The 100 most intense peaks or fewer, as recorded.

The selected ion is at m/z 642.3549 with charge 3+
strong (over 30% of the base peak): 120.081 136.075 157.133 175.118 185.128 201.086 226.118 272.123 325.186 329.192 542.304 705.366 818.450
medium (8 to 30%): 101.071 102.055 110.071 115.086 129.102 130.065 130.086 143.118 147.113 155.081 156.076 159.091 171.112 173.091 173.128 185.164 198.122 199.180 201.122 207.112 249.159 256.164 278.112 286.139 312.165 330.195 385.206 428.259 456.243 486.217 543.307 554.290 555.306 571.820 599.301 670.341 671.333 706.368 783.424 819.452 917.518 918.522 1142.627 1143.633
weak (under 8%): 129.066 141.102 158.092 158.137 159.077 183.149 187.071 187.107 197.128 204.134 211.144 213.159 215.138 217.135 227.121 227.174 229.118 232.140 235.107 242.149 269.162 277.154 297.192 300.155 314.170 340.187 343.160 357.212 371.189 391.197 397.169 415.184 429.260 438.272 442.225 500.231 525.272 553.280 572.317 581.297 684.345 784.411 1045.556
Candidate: AIAEAVDIPQVLYNVPGR (prob. 99%)
PTMs: none | Molecular formula: C87H141N23O26 | Calculated monoisotopic mass: 1924.0418 Da | Intensity explained: 76% | Cleavages seen: 14 of 17 | Neutral mass: 1924.043 Da | Order not shown by the fragments: A1-I2, V6-D7, P9-Q10
Identified fragments: 101.07: imm Q, 102.06: imm E, 136.08: imm Y, 143.12: AV-CO internal, 155.08: PG internal, 157.13: a2, 158.09: y1-NH3, 158.14: a2 13C, 171.11: AV internal, 173.09: AE-CO internal, 175.12: y1, 183.15: IP-CO internal, 185.13: b2, 185.16: VL-CO internal, 197.13: VP internal, 198.12: PQ-CO internal, 201.09: AE internal, 201.12: DI-CO internal, 211.14: IP internal, 213.16: VL internal, 226.12: PQ internal, 227.12: PQ internal 13C, 229.12: DI internal, 232.14: y2, 249.16: LY-CO internal, 256.16: b3, 272.12: AEA internal, 277.15: LY internal, 278.11: YN internal, 286.14: AVD internal, 300.16: EAV internal, 312.17: y3-NH3, 314.17: IAE internal, 325.19: PQV internal, 329.19: y3, 330.20: y3 13C, 357.21: a4, 371.19: AEAV internal, 385.21: b4, 391.20: LYN internal, 415.18: EAVD internal, 428.26: y4, 429.26: y4 13C, 438.27: IPQV internal, 456.24: b5, 525.27: y5-NH3, 542.30: y5, 543.31: y5 13C, 571.82: y10(2+), 572.32: y10(2+) 13C, 670.34: b7, 705.37: y6, 706.37: y6 13C, 783.42: b8, 818.45: y7, 819.45: y7 13C, 917.52: y8, 918.52: y8 13C, 1142.63: y10, 1143.63: y10 13C

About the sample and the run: Digest: trypsin. Fragmentation was carried out by HCD, with Q Exactive as the instrument.